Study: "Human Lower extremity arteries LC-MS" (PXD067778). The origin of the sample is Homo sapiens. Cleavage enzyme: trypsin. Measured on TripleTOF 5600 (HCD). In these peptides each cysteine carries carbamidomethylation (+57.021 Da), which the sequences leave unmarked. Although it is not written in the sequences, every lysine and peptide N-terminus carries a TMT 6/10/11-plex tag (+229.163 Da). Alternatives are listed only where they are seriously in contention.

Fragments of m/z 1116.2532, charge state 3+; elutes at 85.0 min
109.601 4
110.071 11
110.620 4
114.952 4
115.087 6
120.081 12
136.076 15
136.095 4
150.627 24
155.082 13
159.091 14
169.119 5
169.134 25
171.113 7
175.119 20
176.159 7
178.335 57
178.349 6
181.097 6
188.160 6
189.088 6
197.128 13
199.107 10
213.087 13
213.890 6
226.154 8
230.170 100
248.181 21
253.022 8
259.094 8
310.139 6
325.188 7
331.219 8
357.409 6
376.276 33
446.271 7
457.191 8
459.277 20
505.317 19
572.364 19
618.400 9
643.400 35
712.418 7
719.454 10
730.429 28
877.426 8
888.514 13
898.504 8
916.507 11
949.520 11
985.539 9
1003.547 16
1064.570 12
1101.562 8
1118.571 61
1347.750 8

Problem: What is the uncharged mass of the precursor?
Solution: By the relation M = (m/z − 1.00728) × 3, M is 3345.738 Da.

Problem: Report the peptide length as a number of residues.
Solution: 27 residues long.

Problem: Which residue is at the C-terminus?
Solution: Residue: lysine (K).

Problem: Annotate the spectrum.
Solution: 376.276 (y1); 505.317 (y2); 618.400 (y3); 719.454 (y4); 1064.570 (y7); 1347.750 (y10); 331.219 (b1); 459.277 (b2); 572.364 (b3); 643.400 (b4); 730.429 (b5); 916.507 (b6); 1003.547 (b7); 1118.571 (b8); 712.418 (b5-H2O); 898.504 (b6-H2O); 985.539 (b7-H2O); 1101.562 (b8-NH3); 888.514 (a6); 155.082 (GP internal); 169.134 (PV-CO internal); 171.113 (VA internal); 181.097 (PT-H2O internal); 197.128 (PV internal); 199.107 (PT internal); 213.087 (DP internal); 259.094 (EE internal); 325.188 (GPVA internal); 457.191 (PTEE internal); 159.091 (Imm-W); 230.170 (intact tag)

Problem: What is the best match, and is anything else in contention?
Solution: TQLASWSDPTEETGPVAGILDTETLEK
Conf.: confident